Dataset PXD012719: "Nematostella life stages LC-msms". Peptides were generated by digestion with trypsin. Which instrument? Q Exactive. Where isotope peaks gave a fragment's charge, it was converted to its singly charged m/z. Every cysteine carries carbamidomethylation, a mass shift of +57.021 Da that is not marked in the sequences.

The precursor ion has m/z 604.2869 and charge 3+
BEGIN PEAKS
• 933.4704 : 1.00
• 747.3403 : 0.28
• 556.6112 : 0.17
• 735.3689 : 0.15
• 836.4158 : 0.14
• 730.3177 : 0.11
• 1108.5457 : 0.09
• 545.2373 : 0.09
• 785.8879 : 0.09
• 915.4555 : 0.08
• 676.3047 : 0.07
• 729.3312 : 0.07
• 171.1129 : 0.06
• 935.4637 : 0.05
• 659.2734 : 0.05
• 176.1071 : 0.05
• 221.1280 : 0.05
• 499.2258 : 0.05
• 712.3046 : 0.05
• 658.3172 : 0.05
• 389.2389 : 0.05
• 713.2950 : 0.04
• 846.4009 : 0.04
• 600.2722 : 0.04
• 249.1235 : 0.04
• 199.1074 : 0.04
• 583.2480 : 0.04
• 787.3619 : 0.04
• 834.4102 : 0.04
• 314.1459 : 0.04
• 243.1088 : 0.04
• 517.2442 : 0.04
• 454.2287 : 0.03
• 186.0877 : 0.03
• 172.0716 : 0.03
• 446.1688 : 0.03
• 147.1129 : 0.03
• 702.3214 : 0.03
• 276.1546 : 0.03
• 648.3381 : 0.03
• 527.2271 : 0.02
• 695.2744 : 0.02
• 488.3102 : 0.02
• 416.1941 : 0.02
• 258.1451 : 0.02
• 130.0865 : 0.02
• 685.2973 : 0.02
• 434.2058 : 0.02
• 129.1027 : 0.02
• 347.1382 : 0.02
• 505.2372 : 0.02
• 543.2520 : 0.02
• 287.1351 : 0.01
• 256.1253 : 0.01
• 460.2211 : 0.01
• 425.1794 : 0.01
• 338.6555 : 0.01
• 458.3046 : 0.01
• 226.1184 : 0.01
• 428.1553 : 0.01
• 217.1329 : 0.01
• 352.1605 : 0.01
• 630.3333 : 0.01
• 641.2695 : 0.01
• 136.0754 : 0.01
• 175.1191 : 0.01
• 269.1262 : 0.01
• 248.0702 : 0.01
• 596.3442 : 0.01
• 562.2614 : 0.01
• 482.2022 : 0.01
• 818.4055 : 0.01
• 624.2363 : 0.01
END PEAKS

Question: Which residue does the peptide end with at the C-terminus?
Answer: The residue is lysine (K).

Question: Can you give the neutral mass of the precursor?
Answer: M = (m/z − 1.00728) × 3 = 1809.839 Da.

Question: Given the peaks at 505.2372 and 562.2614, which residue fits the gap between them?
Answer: The residue mass of glycine (G) is 57.0215, which matches the gap of 57.0242.

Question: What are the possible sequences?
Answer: FTGQAGNAMPTSCVLEK, probability 99%

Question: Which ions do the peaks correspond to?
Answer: [(129.1027, "y1-H2O"), (130.0865, "y1-NH3"), (147.1129, "y1"), (171.1129, "int. PT-CO"), (172.0716, "int. GN"), (186.0877, "int. GQ"), (199.1074, "int. PT"), (221.1280, "a2"), (243.1088, "int. AGN"), (248.0702, "int. SC"), (249.1235, "b2"), (258.1451, "y2-H2O"), (269.1262, "int. TGQ-H2O"), (276.1546, "y2"), (287.1351, "int. TGQ"), (314.1459, "int. GQAG"), (347.1382, "int. SCV"), (389.2389, "y3"), (416.1941, "b4-H2O"), (434.2058, "b4"), (446.1688, "int. PTSC"), (460.2211, "int. SCVL"), (488.3102, "y4"), (505.2372, "b5"), (545.2373, "b6-NH3"), (562.2614, "b6"), (630.3333, "y5-H2O"), (648.3381, "y5"), (659.2734, "b7-NH3"), (676.3047, "b7"), (729.3312, "b8-H2O"), (730.3177, "b8-NH3"), (735.3689, "y6"), (747.3403, "b8"), (818.4055, "y7-H2O"), (836.4158, "y7"), (915.4555, "y8-H2O"), (933.4704, "y8")]

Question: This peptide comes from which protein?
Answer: UMOD/GP2/OIT3-like D8C domain-containing protein (NEMVEDRAFT_v1g239785, A7RPI3), residues 83 to 99 (not unique: other genes encoding it, 2).

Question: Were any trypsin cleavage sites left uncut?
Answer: Count: 0.